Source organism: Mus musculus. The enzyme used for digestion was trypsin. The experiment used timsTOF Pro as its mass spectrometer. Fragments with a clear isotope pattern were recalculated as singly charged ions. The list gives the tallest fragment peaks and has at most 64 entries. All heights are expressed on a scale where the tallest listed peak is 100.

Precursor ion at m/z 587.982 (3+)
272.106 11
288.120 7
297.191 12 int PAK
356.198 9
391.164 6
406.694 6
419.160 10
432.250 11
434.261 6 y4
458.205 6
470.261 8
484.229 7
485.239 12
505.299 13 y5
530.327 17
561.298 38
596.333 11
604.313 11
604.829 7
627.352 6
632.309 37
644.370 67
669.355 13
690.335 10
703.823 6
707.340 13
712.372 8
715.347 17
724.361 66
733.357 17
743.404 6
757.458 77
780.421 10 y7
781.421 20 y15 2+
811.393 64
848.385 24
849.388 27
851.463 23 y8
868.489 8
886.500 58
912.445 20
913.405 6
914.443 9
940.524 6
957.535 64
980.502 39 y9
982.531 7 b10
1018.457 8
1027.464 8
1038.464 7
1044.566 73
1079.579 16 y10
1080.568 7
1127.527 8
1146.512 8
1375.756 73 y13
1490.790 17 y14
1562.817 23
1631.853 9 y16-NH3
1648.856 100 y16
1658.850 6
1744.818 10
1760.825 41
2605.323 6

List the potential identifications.
ISADPAKVEAFQASLSK (high)

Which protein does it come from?
Phosphoglycerate kinase 2 (Pgk2, P09041), residues 140 to 156.

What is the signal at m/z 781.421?
For m/z 781.421, the assignment is y15 2+: the last 15 residues (ADPAKVEAFQASLSK), charge 2+.